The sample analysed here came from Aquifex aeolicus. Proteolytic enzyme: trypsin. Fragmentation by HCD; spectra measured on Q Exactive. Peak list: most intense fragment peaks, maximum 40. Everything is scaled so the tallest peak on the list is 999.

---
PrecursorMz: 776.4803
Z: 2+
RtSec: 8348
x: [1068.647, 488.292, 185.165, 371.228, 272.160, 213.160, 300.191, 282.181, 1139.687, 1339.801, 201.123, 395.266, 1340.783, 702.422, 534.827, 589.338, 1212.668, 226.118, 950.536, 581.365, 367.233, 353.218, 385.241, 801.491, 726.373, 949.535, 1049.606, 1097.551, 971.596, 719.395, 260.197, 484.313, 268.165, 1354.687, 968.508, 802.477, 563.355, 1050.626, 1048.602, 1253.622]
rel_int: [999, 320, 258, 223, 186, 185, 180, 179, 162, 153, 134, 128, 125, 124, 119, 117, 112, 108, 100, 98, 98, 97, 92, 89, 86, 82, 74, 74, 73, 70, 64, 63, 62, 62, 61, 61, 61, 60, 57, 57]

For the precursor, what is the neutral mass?
1550.946 Da = 2 × (m/z − 1.00728).

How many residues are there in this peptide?
It has 15 residues.

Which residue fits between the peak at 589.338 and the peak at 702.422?
The gap equals 113.084 and corresponds to leucine or isoleucine (L/I), which has a residue mass of 113.084.

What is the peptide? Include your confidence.
VISLAPGLVLTPMLK [99%]

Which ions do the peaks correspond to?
[(1068.647, "y10"), (488.292, "y4"), (185.165, "a2"), (272.160, "int(SLA)"), (213.160, "b2"), (300.191, "b3"), (282.181, "b3-H2O"), (1139.687, "y11"), (1339.801, "y13"), (201.123, "int(IS)"), (395.266, "b4-H2O"), (702.422, "y6"), (534.827, "y10(2+)"), (589.338, "y5"), (226.118, "int(APG)"), (581.365, "b6"), (367.233, "int(PGLV)"), (801.491, "y7"), (971.596, "y9"), (260.197, "y2"), (484.313, "b5"), (268.165, "int(PGL)"), (563.355, "b6-H2O")]

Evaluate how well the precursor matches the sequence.
-0.6 ppm, based on a calculated m/z of 776.4808.